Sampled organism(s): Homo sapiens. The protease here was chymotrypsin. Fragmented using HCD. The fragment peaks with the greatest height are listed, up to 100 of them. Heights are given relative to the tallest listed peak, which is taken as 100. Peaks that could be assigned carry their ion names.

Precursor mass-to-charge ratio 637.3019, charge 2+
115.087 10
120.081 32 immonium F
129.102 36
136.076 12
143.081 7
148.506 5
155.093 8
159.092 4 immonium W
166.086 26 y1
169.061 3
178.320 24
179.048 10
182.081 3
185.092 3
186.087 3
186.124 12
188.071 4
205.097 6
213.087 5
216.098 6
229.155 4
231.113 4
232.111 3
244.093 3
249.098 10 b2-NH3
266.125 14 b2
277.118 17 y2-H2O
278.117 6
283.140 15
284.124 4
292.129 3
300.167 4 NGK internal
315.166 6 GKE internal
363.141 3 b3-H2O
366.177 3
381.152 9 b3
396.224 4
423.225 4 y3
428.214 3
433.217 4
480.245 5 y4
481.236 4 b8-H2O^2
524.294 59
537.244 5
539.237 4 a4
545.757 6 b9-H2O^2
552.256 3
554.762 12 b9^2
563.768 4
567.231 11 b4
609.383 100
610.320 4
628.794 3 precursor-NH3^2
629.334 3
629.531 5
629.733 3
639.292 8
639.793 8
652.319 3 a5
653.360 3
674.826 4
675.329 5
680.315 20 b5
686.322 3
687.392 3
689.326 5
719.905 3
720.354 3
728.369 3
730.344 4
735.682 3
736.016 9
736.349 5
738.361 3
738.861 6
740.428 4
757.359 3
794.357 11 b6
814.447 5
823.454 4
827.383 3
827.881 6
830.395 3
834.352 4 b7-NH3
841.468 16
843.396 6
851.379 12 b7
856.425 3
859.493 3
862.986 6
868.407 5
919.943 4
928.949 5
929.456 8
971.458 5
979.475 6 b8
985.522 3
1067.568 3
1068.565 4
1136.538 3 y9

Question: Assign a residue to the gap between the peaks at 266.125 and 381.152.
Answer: The difference is 115.027, which corresponds to aspartate (D), residue mass 115.027.

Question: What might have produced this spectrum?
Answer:
1. HQDWLNGKEF - 99%

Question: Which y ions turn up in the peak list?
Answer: y1, y3, y4 and y9.

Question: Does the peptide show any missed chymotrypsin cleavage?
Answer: 2, C-terminal to W4 and L5.

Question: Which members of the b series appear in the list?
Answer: b2, b3, b4, b5, b6, b7, b8 and b9.

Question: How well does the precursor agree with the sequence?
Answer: m/z calculated: 637.3016. Resulting error: +0.4 ppm.